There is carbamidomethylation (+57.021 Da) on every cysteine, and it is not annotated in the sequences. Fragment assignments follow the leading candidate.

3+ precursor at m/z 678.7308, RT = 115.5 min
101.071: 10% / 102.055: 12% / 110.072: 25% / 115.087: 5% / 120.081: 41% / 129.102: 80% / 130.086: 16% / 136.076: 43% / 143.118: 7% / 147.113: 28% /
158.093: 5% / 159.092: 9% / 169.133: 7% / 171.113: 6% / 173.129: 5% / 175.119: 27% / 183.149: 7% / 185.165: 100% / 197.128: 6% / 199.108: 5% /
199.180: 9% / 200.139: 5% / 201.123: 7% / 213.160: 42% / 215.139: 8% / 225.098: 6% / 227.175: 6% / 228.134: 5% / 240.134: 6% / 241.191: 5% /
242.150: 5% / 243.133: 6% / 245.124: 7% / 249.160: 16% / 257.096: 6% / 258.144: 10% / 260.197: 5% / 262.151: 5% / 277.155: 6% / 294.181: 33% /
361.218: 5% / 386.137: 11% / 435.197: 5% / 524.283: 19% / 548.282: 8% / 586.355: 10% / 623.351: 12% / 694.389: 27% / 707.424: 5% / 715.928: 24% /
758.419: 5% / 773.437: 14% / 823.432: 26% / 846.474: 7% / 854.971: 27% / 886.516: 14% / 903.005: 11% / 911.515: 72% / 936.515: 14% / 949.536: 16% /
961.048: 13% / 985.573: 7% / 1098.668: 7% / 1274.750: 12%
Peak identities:
175.12: y1+ +R
262.15: y2+ +S
361.22: y3+ +V
524.28: y4+ +Y
623.35: y5+ +V
694.39: y6+ +A
823.43: y7+ +E
936.52: y8+ +I
1274.75: y11+ +PLK
715.93: y12++ +R
773.44: y13++ +D
854.97: y14++ +Y
911.52: y15++ +L
961.05: y16++ +V
213.16: b2+ +LV
1098.67: b9+
158.09: y1-NH3+
245.12: y2-NH3+
903.01: y15-NH3++
185.17: a2+
143.12: AV-CO internal
171.11: AV internal
215.14: IE-CO internal
243.13: IE internal
249.16: LY-CO internal
277.16: LY internal
435.20: YDR internal
548.28: LYDR internal
102.06: immonium E
136.08: immonium Y
Leading candidate: LVLYDRPLKIEAVYVSR 0.99
Monoisotopic mass: 2033.1673 Da
Precursor mass error: +1.6 ppm
Intensity explained: 58%
Cleavages seen: 14 of 16
Protein match: RNA-binding protein 15 (RBM15, Q96T37)
Protein positions: 238-254
Protein's organism: Homo sapiens
Measured neutral mass: 2033.171 Da

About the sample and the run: Derived from Homo sapiens. Sample details: material: peripheral blood mononuclear cells; treatment: inflammatory stimulation; extract: nuclear proteins; method: Q Exactive LC-MS/MS. The proteins were cleaved with trypsin. The peptide ions were fragmented by HCD.